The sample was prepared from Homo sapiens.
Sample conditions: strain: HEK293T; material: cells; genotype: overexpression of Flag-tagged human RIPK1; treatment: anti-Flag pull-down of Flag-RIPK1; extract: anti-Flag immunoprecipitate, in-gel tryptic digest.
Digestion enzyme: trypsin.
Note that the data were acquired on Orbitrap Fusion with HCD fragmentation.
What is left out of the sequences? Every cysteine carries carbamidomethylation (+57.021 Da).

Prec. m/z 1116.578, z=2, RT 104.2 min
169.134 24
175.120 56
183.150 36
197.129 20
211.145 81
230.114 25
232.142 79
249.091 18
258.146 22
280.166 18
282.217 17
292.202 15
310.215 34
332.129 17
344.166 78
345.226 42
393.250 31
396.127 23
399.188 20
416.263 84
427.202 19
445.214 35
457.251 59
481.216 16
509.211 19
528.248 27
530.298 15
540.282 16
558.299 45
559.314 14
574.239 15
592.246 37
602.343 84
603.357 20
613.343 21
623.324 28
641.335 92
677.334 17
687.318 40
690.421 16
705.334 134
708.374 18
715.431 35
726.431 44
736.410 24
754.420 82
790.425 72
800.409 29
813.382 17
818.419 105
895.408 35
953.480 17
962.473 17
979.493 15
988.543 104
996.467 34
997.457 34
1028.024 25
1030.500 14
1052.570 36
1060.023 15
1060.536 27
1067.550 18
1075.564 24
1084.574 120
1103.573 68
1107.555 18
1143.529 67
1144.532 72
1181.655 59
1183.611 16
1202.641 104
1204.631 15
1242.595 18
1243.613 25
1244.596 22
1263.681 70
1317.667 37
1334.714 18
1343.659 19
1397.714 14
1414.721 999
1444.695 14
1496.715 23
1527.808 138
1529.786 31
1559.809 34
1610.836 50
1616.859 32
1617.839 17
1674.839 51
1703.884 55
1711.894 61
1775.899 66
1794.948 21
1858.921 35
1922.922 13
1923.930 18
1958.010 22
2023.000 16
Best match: LPVM[+15.9949]TM[+15.9949]IPDVDCLLWAIGR
Certainty: 0.99
Chemical formula: C99H162N24O28S3; Explained intensity: 73%; From protein: Glutathione reductase, mitochondrial (GSR, P00390); Order not fixed by the main ion series: C12-L13
What each peak is:
mz,ion
1414.721,y12
1527.808,y13
705.334,b6
1084.574,precursor-CH4SO^2
818.419,b7
1202.641,y10
988.543,y8
641.335,b6-CH4SO
416.263,y4
602.343,y5
754.420,b7-CH4SO
211.145,b2
232.142,y2
344.166,int PVM[+15.9949]
790.425,a7
1103.573,y9
1775.899,y15
1711.894,y15-CH4SO
457.251,b4
175.120,y1
1674.839,y14
1610.836,y14-CH4SO
558.299,b5
345.226,y3
687.318,b6-H2O
592.246,int PVM[+15.9949]TM[+15.9949]
1317.667,y11
183.150,a2
715.431,y6
445.214,int PVM[+15.9949]T
1858.921,y16-CH4SO
310.215,b3
393.250,b4-CH4SO
800.409,b7-H2O
1028.024,y18-CH4SO^2
169.134,int PV-CO
396.127,int M[+15.9949]TM[+15.9949]
1244.596,b11
197.129,int PV
509.211,int M[+15.9949]TM[+15.9949]I
1107.555,precursor-H2O^2
249.091,int M[+15.9949]T
1923.930,y16+i
282.217,a3
677.334,a6
540.282,b5-H2O
292.202,b3-H2O
1060.023,y18^2
1030.500,b9
1922.922,y16